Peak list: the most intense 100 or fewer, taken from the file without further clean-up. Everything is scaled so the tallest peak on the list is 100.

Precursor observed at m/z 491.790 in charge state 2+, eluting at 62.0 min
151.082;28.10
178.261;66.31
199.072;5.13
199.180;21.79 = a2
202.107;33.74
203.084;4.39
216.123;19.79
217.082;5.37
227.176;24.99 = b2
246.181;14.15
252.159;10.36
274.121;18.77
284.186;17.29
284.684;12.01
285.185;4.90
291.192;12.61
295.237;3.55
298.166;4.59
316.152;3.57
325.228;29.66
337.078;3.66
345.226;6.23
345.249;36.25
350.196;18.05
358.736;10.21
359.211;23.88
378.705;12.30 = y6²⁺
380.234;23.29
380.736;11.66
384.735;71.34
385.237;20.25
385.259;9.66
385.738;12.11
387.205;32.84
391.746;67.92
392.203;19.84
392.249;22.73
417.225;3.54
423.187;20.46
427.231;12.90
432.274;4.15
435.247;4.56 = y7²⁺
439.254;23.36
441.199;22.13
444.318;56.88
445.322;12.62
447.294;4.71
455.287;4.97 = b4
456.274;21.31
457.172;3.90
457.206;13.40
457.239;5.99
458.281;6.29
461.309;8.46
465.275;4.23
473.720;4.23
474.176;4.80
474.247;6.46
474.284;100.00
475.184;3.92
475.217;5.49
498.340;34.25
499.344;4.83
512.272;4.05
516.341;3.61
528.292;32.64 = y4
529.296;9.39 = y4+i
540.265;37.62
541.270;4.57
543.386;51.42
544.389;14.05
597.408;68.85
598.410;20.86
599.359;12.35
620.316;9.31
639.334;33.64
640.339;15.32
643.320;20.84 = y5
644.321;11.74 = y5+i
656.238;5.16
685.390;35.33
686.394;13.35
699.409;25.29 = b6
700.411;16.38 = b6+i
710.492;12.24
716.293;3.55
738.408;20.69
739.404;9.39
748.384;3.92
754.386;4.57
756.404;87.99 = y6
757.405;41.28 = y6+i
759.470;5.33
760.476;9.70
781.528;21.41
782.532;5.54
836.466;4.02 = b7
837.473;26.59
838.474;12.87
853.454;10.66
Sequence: ILIDPFHK - 0.95
PTMs: none; Chemical formula: C48H75N11O11; Monoisotopic mass: 981.5648 Da; Cleavages seen: 6 of 7; Protein match: Large ribosomal subunit protein eL15 (RPL15, P61313); Location: 133-140; Species: Homo sapiens; Measured neutral mass: 981.565 Da; Stretches of unproven order: P5-F6

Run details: This one is from Homo sapiens. Sample details: material: brain tumor tissue; clinical group: medulloblastoma; extract: HLA class I immunoprecipitation (W6/32). Measurement was carried out with no protease digestion. MS/MS on Orbitrap Fusion Lumos, fragmentation by CID.